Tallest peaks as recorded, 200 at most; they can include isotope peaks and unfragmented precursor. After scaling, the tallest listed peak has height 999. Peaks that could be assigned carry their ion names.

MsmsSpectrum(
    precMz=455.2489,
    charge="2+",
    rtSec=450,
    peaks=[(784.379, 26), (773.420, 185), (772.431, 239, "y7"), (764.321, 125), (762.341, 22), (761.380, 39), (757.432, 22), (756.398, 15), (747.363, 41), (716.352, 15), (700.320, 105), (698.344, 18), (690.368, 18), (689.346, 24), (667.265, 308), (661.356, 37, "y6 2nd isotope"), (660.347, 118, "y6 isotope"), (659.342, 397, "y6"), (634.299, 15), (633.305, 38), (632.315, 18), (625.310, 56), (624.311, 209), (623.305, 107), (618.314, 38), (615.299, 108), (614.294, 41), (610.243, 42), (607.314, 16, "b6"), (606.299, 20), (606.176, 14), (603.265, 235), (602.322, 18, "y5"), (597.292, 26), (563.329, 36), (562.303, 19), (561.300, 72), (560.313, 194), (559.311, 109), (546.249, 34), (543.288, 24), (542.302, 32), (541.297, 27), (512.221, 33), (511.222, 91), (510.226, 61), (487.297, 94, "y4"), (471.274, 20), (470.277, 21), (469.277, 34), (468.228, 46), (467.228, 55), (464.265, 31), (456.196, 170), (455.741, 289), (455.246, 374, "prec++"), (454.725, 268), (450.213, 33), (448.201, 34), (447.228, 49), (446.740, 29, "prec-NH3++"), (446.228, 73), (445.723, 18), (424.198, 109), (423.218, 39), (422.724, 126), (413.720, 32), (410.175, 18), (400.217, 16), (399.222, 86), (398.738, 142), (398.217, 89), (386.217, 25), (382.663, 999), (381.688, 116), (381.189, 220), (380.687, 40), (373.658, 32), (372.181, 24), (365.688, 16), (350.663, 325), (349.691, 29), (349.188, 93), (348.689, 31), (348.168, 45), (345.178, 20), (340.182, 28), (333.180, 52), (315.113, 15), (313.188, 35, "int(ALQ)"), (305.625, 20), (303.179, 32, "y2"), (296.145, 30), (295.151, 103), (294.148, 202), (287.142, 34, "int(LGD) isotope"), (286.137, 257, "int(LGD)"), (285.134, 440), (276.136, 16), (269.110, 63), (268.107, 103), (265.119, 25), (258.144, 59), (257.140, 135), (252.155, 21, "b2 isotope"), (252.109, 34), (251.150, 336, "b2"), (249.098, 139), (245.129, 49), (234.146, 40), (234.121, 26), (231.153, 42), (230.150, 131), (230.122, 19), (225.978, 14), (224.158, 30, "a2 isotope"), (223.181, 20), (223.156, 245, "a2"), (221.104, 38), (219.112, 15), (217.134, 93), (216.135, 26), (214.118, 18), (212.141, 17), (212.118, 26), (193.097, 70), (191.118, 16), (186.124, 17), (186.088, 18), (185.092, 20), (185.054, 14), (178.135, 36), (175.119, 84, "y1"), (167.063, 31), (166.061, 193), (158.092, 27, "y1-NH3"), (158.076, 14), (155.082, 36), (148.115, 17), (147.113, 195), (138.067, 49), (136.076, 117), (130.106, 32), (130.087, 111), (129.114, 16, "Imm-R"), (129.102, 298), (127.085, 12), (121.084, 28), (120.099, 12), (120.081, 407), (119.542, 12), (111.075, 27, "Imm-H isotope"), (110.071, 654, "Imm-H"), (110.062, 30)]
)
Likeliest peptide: HLGDALQR (low)

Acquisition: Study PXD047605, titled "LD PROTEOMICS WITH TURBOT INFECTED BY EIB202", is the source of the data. Biological source: Scophthalmus maximus. Peptides were produced with trypsin as the protease. Instrument = Q Exactive HF; fragmentation = HCD.